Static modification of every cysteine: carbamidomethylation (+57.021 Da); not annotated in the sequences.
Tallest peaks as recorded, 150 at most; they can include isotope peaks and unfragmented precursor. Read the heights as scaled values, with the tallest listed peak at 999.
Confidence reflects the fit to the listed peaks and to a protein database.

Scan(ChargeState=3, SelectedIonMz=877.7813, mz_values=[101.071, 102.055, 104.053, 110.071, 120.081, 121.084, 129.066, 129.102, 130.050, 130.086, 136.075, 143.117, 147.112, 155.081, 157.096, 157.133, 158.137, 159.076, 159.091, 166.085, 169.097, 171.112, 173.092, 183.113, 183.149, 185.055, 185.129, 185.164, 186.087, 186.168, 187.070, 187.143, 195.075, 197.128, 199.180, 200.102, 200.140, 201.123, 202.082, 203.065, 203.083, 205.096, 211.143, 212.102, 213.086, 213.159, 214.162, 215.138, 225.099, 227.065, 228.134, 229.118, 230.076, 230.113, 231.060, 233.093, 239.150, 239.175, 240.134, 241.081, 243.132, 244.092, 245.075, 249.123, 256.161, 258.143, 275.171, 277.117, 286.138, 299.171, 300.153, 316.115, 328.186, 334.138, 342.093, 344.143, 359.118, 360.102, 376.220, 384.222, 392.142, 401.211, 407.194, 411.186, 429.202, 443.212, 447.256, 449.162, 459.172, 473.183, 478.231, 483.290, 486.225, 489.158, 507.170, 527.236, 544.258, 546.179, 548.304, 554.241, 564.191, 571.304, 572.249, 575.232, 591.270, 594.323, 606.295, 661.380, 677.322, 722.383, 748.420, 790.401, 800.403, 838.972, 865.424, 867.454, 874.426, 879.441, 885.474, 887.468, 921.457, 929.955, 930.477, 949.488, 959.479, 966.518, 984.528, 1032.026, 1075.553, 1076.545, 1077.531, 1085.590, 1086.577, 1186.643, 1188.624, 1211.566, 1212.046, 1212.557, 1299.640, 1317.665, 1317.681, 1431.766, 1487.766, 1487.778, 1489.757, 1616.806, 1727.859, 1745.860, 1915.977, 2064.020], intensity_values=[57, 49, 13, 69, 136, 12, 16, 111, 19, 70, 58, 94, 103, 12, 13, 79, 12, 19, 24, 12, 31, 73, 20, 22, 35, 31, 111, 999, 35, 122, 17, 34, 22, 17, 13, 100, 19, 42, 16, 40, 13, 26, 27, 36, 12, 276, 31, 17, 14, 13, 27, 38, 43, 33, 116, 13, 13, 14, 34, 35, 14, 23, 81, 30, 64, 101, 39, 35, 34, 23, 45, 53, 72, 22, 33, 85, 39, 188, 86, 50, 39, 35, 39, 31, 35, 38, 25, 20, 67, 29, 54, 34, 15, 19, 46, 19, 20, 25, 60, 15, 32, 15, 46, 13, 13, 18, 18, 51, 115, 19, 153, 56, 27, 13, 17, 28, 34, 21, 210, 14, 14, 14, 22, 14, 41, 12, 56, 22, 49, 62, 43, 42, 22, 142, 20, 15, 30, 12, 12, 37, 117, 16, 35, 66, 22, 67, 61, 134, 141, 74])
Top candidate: AIAQVGSISANSDQTIGDLIAQAMEK
Reliability: very likely, 90%
Mods: none
Molecular formula: C110H187N31O41S
Intensity explained: 18%
Precursor neutral mass: 2630.322 Da
Order not shown by the fragments: A1-I2, G6-T15, G17-L19, M24-E25
Peaks accounted for:
imm(Q): 101.071
imm(E): 102.055
imm(M): 104.053
y1-H2O: 129.102
y1-NH3: 130.086
y1: 147.112
a2: 157.133
a2 13C: 158.137
b2: 185.129
b3: 256.161
y2-H2O: 258.143
b4: 384.222
y3: 407.194
y4: 478.231
b5: 483.290
y5: 606.295
y6: 677.322
y7: 790.401
y8-H2O: 885.474
y10: 1075.553
y11: 1188.624

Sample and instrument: Enzyme used for proteolysis: trypsin. Instrument: Q Exactive. Fragment peaks have been charge-reduced to 1+ wherever their charge could be determined.